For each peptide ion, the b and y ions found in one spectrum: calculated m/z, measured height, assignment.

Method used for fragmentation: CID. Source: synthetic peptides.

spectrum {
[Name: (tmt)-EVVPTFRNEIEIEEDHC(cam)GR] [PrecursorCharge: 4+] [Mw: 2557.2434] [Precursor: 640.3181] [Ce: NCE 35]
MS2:
[232.140,2] y_2
[265.119,9] y_4^2
[322.632,4] y_5^2
[359.213,3] b_1
[387.153,4] y_6^2
[392.171,15] y_3
[451.675,5] y_7^2
[458.281,6] b_2
[508.217,13] y_8^2
[529.230,22] y_4
[529.813,8] b_7^2
[552.918,1] y_13^3
[557.350,11] b_3
[572.738,2] y_9^2
[586.835,3] b_8^2
[601.941,3] y_14^3
[629.280,7] y_10^2
[644.257,1] y_5
[651.356,19] b_9^2
[667.974,4] y_16^3
[693.801,2] y_11^2
[700.997,1] y_17^3
[707.898,21] b_10^2
[723.034,6] b_16^3
[734.020,2] y_18^3
[750.823,2] y_12^2
[755.450,6] b_5
[772.420,100] b_11^2
[773.299,25] y_6
[776.377,5] b_17^3
[795.385,5] b_18^3
[828.873,30] y_13^2
[893.483,29] b_13^2
[902.518,13] b_6
[952.931,1] y_15^2
[958.004,6] b_14^2
[1001.458,6] y_16^2
[1015.426,27] y_8
}

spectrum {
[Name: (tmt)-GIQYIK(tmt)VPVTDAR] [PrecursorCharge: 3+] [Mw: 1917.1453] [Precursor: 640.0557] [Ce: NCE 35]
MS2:
[246.156,31] y_2
[400.276,1] b_2
[528.334,2] b_3
[557.843,2] y_8^2
[581.373,12] b_6^2
[614.385,1] y_9^2
[658.352,5] y_6
[691.398,2] b_4
[695.916,1] y_10^2
[728.968,2] b_9^2
[757.420,2] y_7
[759.946,1] y_11^2
[779.492,2] b_10^2
[804.482,2] b_5
[837.006,100] b_11^2
[872.524,4] b_12^2
[1260.808,1] b_7
}

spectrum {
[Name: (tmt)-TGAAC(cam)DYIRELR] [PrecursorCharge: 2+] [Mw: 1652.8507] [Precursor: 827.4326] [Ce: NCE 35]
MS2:
[288.203,12] y_2
[331.218,2] b_1
[388.239,3] b_2
[417.246,4] y_3
[459.276,5] b_3
[530.314,5] b_4
[562.779,1] y_8^2
[573.347,2] y_4
[619.313,5] b_9^2
[662.327,6] y_11^2
[683.835,3] b_10^2
[686.431,2] y_5
[690.344,5] b_5
[740.377,15] b_11^2
[805.371,100] b_6
[849.494,48] y_6
[964.521,2] y_7
[968.435,5] b_7
[1081.519,3] b_8
[1124.552,2] y_8
[1195.589,3] y_9
[1237.620,4] b_9
[1323.647,3] y_11
[1366.662,21] b_10
[1479.746,9] b_11
}

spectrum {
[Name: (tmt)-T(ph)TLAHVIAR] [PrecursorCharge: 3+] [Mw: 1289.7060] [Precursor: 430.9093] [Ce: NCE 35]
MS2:
[175.119,7] y_1
[229.658,3] y_4^2
[246.156,7] y_2
[298.187,81] y_5^2
[333.706,32] y_6^2
[359.240,77] y_3
[390.248,7] y_7^2
[411.184,15] b_1
[417.210,98] b_5^2
[440.772,14] y_8^2
[458.309,100] y_4
[466.744,27] b_6^2
[512.232,5] b_2
[523.286,4] b_7^2
[558.804,6] b_8^2
[595.367,22] y_5
[625.316,19] b_3
[666.405,5] y_6
[696.353,35] b_4
[833.412,2] b_5
}

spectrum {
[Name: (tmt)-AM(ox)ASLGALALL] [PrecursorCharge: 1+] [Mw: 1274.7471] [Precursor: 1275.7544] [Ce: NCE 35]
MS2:
[448.243,2] b_2
[519.280,3] b_3
[606.312,6] b_4
[719.396,12] b_5
[776.417,10] b_6
[847.455,29] b_7
[960.539,49] b_8
[975.554,1] y_10
[1031.576,81] b_9
[1144.660,100] b_10
}